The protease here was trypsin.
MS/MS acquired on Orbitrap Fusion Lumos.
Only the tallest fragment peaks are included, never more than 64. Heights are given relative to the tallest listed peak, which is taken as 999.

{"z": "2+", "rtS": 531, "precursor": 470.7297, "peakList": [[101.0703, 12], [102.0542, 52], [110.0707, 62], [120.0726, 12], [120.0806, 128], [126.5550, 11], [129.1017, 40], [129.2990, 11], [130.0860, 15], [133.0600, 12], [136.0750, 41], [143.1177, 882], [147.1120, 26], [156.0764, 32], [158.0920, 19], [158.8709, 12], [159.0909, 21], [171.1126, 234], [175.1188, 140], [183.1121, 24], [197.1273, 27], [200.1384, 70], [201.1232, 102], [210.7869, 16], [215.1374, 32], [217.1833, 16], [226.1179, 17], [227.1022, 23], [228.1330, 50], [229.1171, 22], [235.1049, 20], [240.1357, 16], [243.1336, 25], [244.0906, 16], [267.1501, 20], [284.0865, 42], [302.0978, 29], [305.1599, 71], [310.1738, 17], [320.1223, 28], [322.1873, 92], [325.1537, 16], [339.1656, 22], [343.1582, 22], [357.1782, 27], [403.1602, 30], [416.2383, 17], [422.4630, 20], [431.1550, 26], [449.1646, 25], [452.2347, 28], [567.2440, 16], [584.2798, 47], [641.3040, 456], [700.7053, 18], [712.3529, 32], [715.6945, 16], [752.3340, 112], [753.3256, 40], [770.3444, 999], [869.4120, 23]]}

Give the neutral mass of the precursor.
Using (m/z − 1.00728) × 2, the mass is 939.445 Da.

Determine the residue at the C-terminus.
R, that is, arginine.

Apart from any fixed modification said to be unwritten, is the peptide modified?
No, none.

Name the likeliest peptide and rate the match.
1) AVEGDFFR (confidence 99%)

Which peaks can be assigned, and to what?
y1 at 175.1188, y2 at 322.1873, y4 at 584.2798, y5 at 641.3040, y6 at 770.3444, y7 at 869.4120, b2 at 171.1126, b4 at 357.1782, y1-NH3 at 158.0920, y2-NH3 at 305.1599, y6-H2O at 752.3340, y6-NH3 at 753.3256, b4-H2O at 339.1656, a2 at 143.1177, VE-CO internal at 201.1232, VE internal at 229.1171, EGD-H2O internal at 284.0865, EGD internal at 302.0978, GDF internal at 320.1223, EGDF internal at 449.1646, E immonium at 102.0542, F immonium at 120.0806

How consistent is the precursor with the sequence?
Taking 470.7298 as the calculated m/z, the error equals -0.2 ppm.